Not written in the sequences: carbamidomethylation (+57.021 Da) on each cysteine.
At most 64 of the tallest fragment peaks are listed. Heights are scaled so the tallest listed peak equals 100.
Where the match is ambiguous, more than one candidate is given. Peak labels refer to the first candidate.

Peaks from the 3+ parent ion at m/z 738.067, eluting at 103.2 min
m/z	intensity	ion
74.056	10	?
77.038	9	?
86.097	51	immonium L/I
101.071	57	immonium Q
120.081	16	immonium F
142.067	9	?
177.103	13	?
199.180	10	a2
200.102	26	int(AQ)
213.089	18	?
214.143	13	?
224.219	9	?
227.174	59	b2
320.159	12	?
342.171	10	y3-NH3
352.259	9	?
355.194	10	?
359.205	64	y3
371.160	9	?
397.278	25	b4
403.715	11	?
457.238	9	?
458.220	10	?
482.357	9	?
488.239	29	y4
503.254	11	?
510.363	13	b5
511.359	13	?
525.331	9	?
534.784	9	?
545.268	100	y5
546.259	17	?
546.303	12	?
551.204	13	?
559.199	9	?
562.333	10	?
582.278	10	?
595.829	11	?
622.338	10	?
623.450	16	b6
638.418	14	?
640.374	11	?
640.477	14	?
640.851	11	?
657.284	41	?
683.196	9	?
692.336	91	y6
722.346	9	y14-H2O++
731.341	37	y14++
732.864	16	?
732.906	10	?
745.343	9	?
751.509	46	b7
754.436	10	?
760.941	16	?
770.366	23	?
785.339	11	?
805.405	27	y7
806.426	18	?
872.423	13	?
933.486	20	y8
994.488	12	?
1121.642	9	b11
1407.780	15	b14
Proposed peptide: LILGLLQPDTGSAQLFGEPSR [almost certain, 99%]
PTMs: none; Molecular formula: C99H162N26O31; Intensity explained: 58%; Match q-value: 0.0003; Protein: Cobalamin import ATP-binding protein BtuD (znuC, I3R776); Location: 71-91; Observed mass: 2211.179 Da; Order not shown by the fragments: L3-G4, P8-G11, S12-A13, P19-R21

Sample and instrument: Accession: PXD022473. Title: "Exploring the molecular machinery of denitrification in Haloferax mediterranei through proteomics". The material is from Haloferax mediterranei ATCC 33500. Enzyme used for proteolysis: trypsin. Fragmentation by CID.